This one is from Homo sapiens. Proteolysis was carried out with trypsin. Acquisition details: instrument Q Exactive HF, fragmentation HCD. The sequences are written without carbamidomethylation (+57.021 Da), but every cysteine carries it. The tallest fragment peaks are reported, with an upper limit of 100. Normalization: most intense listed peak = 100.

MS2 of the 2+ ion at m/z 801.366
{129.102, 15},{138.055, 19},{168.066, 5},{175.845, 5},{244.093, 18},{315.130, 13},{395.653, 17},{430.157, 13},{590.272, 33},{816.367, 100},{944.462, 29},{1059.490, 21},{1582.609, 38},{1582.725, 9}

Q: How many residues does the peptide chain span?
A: The peptide is 15 residues long.

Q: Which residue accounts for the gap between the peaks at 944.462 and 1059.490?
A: The spacing comes out at 115.028. That corresponds to aspartate (D), residue mass 115.027.

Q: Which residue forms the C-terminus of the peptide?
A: R, that is, arginine.

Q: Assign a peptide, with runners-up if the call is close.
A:
1. DAGADLDKPEPTCGR [very strong, 99%]

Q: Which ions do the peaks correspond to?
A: {"816.367": "y7", "590.272": "y5", "944.462": "y8", "1059.490": "y9", "244.093": "b3", "315.130": "b4", "430.157": "b5"}